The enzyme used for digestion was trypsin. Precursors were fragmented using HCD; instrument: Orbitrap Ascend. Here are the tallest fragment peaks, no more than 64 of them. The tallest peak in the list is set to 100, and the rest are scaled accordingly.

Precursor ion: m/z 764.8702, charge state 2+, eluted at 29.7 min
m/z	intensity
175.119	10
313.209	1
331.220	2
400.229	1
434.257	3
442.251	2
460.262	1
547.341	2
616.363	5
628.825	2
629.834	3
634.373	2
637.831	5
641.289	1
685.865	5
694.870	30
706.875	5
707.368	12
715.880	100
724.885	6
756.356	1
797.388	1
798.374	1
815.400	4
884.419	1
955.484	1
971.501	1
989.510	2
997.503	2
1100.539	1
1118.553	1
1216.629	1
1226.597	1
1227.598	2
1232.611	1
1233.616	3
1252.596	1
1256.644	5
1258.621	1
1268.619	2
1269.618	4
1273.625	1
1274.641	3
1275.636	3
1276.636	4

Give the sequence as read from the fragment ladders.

The precursor has m/z 764.8702 and charge 2+, which gives a neutral mass of 1527.726 Da.

Beginning at water plus a proton (19.018), read the y ions from the C-terminus:
y1 175.119: +156.101 = R
y2 331.220: +156.101 = R
y3 460.262: +129.042 = E
y? 815.400: +355.138 = a gap of unknown composition
The last y ion falls 713.33 short of MH+, which corresponds to a gap of unknown composition

b series from the N-terminal end, starting value H+ (1.007):
b1 434.257: +433.250 = E with the terminal +304.21
b2 547.341: +113.084 = L/I

Joining the ladders at b 547.341 and y 815.400: 167.00 = S(+79.97)

These steps get as far as [+304.2071]-ELS[+79.9663](355.138 Da)ERR, leaving the gaps open. L stands for leucine or isoleucine, which have the same mass.

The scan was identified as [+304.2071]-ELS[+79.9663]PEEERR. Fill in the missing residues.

PEE accounts for the 355.138 gap (calc. 355.138).
Its calculated mass is 1527.725 Da, and the precursor gives 1527.726.

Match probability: 0.99
Peaks accounted for: 715.880 p-H3PO4²⁺, 175.119 y1, 616.363 b3-H3PO4, 1256.644 b8-H3PO4, 815.400 y6, 434.257 b1, 547.341 b2, 997.503 y8-H3PO4, 331.220 y2, 442.251 y3-H2O, 628.825 b8-H3PO4²⁺, 884.419 y7-H3PO4, 1100.539 b7-H3PO4, 460.262 y3, 756.356 p-NH3²⁺, 798.374 y6-NH3, 971.501 b6-H3PO4, 797.388 y6-H2O, 313.209 y2-H2O, 641.289 int(PEEER)